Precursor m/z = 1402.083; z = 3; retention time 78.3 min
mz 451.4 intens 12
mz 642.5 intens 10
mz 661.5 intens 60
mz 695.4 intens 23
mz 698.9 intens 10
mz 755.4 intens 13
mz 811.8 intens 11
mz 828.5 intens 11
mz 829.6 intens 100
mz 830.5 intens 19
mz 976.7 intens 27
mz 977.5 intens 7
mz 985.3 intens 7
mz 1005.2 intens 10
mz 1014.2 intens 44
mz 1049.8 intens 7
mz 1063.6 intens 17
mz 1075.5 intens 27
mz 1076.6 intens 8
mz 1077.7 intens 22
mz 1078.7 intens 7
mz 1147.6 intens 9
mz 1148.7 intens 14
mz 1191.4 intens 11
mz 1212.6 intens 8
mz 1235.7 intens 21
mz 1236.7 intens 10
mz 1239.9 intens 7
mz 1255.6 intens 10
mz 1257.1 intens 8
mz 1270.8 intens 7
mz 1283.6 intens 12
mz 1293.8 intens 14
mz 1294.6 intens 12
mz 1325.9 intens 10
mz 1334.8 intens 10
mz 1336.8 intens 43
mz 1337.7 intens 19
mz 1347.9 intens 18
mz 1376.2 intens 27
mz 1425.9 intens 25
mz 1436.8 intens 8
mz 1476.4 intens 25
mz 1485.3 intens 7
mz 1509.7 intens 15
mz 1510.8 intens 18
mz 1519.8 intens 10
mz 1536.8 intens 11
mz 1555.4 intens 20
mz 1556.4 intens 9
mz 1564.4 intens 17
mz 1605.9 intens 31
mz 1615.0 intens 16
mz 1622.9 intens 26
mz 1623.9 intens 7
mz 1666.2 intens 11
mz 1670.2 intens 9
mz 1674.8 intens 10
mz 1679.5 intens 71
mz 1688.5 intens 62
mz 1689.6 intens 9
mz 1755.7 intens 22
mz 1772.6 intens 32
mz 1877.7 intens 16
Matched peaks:
m/z 451.4: y_1 +K(tmtpro)
m/z 661.5: y_3 +PI
m/z 829.6: y_5 +PA
m/z 976.7: y_6 +F
m/z 1077.7: y_7 +T
m/z 1148.7: y_8 +A
m/z 1235.7: y_9 +S
m/z 1336.8: y_10 +T
m/z 1536.8: y_12 +TV
m/z 1755.7: y_31²⁺
m/z 695.4: b_3 +(tmtpro)-FQD
m/z 1075.5: b_6 +HQD
m/z 1212.6: b_7 +H
m/z 1283.6: b_8 +A
m/z 642.5: b_8²⁺
m/z 698.9: b_9²⁺ +L
m/z 1509.7: b_10 +L
m/z 755.4: b_10²⁺
m/z 1014.2: b_15²⁺
m/z 1063.6: b_16²⁺ +V
m/z 1191.4: b_19²⁺ +PAS
m/z 1334.8: b_22²⁺ +ESA
m/z 1485.3: b_25²⁺ +TVT
m/z 1564.4: b_27²⁺ +SA
m/z 1615.0: b_28²⁺ +T
m/z 1688.5: b_29²⁺ +F
m/z 1772.6: b_31²⁺ +PA
m/z 1877.7: b_33²⁺ +PI
m/z 1239.9: y_22-NH3²⁺
m/z 1325.9: b_22-H2O²⁺
m/z 1376.2: b_23-H2O²⁺
m/z 1425.9: b_24-H2O²⁺
m/z 1476.4: b_25-H2O²⁺
m/z 1555.4: b_27-H2O²⁺
m/z 1679.5: b_29-H2O²⁺
m/z 1147.6: b_18²⁺ or y_20²⁺
m/z 1255.6: b_20²⁺ or a_8
m/z 1519.8: y_12-NH3 or b_26-H2O²⁺
m/z 1605.9: b_28-H2O²⁺ or b_11-NH3
m/z 1622.9: b_11 or y_29²⁺
m/z 830.5: y_5 13C
m/z 977.5: y_6 13C
m/z 1076.6: b_6 13C
m/z 1078.7: y_7 13C
m/z 1236.7: y_9 13C
m/z 1337.7: y_10 13C
Leading candidate: (tmtpro)-FQDHQDHALLLSTTDVPASESATVTSATFPAPIK(tmtpro) (90%)
PTMs: a TMTpro tag on the N-terminus and a TMTpro tag on K34; Residues the ladder does not order: F1-D3, H4-D6, L11-D15, P17-S19, E20-A22, T23-V24, P30-A31, P32-I33

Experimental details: The sample was taken from Homo sapiens. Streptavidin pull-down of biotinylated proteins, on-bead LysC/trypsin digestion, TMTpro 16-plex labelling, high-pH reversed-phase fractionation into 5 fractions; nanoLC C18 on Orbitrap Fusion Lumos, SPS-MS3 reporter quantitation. The proteins had been digested by trypsin. Instrument = Orbitrap Fusion Lumos; fragmentation = CID. MS2 resolution: low (0.5 m/z tolerance).